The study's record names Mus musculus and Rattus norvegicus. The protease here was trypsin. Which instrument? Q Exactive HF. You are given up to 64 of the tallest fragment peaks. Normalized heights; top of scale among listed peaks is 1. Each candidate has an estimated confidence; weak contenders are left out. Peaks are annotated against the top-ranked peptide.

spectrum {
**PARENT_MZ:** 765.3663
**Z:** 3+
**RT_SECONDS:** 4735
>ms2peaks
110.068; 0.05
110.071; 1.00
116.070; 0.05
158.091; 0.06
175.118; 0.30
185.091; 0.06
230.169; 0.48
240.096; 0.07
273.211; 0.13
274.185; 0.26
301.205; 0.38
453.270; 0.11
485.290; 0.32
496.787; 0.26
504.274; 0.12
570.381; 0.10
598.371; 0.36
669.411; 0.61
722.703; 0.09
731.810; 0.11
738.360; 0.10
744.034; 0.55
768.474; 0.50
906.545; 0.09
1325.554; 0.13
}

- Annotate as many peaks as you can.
  175.12: y1 +R
274.19: y2 +V
504.27: y4 +TE
301.21: b1 +[+229.1629]-A
485.29: b3 +PS
598.37: b4 +I
669.41: b5 +A
768.47: b6 +V
453.27: b7²⁺ +H
496.79: b8²⁺ +S
158.09: y1-NH3
1325.55: y12-CH4SO
273.21: a1
570.38: a4
744.03: prec-CH4SO³⁺
185.09: PS internal
110.07: imm(H)
230.17: intact tag

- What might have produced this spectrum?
  #1 [+229.1629]-APSIAVHSM[+15.9949]SSM[+15.9949]SQDTEVR, probability 99%

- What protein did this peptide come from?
  Tyrosine-protein phosphatase non-receptor type 1 (Ptpn1, P20417, Rattus norvegicus), residues 352 to 370.

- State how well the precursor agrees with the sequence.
  Calculation gives m/z 765.3700, hence an error of -4.8 ppm.